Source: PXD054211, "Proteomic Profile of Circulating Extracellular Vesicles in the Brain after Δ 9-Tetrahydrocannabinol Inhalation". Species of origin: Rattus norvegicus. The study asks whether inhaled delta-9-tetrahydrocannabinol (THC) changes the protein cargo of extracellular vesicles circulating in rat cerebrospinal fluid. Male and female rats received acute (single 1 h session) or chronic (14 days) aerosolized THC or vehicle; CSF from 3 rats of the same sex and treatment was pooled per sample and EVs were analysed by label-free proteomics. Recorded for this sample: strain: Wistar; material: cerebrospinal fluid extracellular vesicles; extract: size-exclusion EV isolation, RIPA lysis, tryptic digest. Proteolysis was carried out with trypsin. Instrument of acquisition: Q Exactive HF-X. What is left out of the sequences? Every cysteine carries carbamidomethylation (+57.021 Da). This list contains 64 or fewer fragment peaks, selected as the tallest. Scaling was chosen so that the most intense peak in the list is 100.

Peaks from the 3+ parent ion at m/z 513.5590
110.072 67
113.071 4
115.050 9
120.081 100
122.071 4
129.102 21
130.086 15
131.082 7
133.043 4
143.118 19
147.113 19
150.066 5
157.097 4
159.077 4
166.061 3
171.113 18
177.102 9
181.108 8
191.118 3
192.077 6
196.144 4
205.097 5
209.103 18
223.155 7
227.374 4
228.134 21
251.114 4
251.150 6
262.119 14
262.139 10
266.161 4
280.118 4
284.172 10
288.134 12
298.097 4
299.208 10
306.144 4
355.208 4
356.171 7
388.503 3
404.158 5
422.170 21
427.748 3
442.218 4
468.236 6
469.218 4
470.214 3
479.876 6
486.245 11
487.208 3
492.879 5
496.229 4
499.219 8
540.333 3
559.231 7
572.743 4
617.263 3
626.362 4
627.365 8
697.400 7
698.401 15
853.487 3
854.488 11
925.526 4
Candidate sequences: {"GTFAHLSELHCDK, carrying an aluminium ion in place of three protons (+23.958 Da) at an undetermined site": "very likely"}
Precursor neutral mass: 1537.655 Da
Fragment annotation:
110.072 67 imm H
113.071 4 ?
115.050 9 ?
120.081 100 imm F
122.071 4 ?
129.102 21 y1-H2O
130.086 15 y1-NH3
131.082 7 a2
133.043 4 imm C(cam)
143.118 19 ?
147.113 19 y1
150.066 5 ?
157.097 4 ?
159.077 4 b2
166.061 3 ?
171.113 18 ?
177.102 9 ?
181.108 8 internal AH-CO
191.118 3 ?
192.077 6 ?
196.144 4 ?
205.097 5 ?
209.103 18 internal AH
223.155 7 internal HL-CO
227.374 4 ?
228.134 21 ?
251.114 4 ?
251.150 6 internal HL
262.119 14 ?
262.139 10 y2
266.161 4 ?
280.118 4 y4++
284.172 10 ?
288.134 12 b3-H2O
298.097 4 internal HC
299.208 10 ?
306.144 4 b3
355.208 4 ?
356.171 7 internal FAH
388.503 3 ?
404.158 5 y3-H2O
422.170 21 y3
427.748 3 ?
442.218 4 ?
468.236 6 ?
469.218 4 ?
470.214 3 ?
479.876 6 ?
486.245 11 ?
487.208 3 ?
492.879 5 ?
496.229 4 b5-H2O
499.219 8 ?
540.333 3 ?
559.231 7 y4
572.743 4 y9-H2O++
617.263 3 y10++
626.362 4 ?
627.365 8 ?
697.400 7 ?
698.401 15 ?
853.487 3 ?
854.488 11 ?
925.526 4 ?